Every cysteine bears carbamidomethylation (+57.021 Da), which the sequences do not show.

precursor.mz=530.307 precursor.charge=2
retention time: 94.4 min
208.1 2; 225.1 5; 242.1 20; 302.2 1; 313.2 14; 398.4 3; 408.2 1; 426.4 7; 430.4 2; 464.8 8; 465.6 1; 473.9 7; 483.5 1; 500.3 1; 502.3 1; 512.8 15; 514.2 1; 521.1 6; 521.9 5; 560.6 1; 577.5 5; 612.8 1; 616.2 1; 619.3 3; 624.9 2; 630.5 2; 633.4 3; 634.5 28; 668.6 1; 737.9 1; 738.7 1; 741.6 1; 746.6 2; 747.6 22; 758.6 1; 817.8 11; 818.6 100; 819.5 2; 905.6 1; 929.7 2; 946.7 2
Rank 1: IQALGFQFK(+8.01) [high]
PTMs: a heavy SILAC label on K9
Formula: C45[13C]6H78N10[15N]2O12
Calculated mass: 1058.6004 Da
Intensity explained: 73%
Bonds covered: 7 of 8
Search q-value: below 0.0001
Source protein: Epimerase family protein SAV0769 (SAV0769, Q99VK8)
Species: Staphylococcus aureus
Measured neutral mass: 1058.599 Da
Residues the ladder does not order: Q7-F8
Explained peaks: 242.1 (b2+); 313.2 (b3+); 398.4 (a4+); 426.4 (b4+); 430.4 (y3+); 473.9 (y8++); 577.5 (y4+); 630.5 (b6+); 634.5 (y5+); 747.6 (y6+); 818.6 (y7+); 819.5 (y7+ isotope); 905.6 (b8+); 929.7 (y8-NH3+)

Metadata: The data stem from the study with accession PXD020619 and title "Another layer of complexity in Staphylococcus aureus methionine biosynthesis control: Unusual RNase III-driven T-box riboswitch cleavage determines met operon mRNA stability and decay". In terms of species, the sample is from Staphylococcus aureus subsp. aureus str. Newman. The proteins were cleaved with trypsin. Acquired with CID fragmentation. Low-resolution MS/MS; allow 0.5 m/z on fragment masses.